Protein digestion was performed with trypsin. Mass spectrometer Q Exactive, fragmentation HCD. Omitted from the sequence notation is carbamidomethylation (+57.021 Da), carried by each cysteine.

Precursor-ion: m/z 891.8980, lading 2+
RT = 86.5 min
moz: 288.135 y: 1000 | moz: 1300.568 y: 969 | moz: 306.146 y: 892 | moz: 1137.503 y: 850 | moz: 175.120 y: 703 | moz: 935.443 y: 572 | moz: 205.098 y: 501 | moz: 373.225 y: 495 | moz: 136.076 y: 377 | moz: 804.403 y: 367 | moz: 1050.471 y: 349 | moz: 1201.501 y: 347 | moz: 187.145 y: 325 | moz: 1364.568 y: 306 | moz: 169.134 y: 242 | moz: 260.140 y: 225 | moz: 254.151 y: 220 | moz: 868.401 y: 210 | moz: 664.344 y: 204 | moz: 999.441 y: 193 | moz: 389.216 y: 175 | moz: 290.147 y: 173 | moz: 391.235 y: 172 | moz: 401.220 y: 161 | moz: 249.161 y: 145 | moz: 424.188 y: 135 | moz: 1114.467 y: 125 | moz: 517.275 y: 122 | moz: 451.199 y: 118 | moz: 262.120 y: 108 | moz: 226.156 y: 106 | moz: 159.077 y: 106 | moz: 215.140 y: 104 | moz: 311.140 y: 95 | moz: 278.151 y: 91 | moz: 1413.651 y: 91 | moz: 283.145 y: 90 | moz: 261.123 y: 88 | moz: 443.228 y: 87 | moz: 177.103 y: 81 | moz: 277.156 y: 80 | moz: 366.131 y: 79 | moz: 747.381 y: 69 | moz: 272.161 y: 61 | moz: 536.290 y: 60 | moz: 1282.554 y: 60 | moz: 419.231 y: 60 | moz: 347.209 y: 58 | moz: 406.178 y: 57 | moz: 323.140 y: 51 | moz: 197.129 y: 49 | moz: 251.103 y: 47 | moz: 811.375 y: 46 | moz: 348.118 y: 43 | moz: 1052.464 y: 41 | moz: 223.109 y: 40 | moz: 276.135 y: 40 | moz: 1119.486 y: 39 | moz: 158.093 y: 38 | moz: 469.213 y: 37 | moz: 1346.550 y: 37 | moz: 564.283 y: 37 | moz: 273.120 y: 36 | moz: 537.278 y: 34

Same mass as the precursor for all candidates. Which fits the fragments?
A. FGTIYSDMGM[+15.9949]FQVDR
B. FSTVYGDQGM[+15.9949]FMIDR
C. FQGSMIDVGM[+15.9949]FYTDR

Which one? A, FGTIYSDMGM[+15.9949]FQVDR. Matches among the b and y ions: 14 for A, 2 for B and 5 for C.

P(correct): 0.99
Matched peaks:
- 136.08: imm Y
- 158.09: y_1-NH3
- 159.08: GT internal
- 175.12: y_1
- 177.10: a_2
- 187.15: TI-CO internal
- 197.13: TI-H2O internal
- 205.10: b_2
- 215.14: TI internal
- 223.11: YS-CO internal
- 249.16: IY-CO internal
- 251.10: YS internal
- 254.15: GTI-H2O internal
- 272.16: GTI internal
- 273.12: y_2-NH3
- 276.14: FQ internal
- 277.16: IY internal
- 278.15: a_3
- 288.14: b_3-H2O
- 290.15: y_2
- 306.15: b_3
- 348.12: YSD-H2O internal
- 366.13: YSD internal
- 389.22: y_3
- 391.24: a_4
- 401.22: b_4-H2O
- 419.23: b_4
- 517.28: y_4
- 564.28: b_5-H2O
- 664.34: y_5
- 747.38: y_6-CH4SO
- 804.40: y_7-CH4SO
- 811.38: y_6
- 868.40: y_7
- 935.44: y_8-CH4SO
- 999.44: y_8
- 1050.47: y_9-CH4SO
- 1114.47: y_9
- 1137.50: y_10-CH4SO
- 1201.50: y_10
- 1300.57: y_11-CH4SO
- 1346.55: y_11-H2O
- 1364.57: y_11
- 1413.65: y_12-CH4SO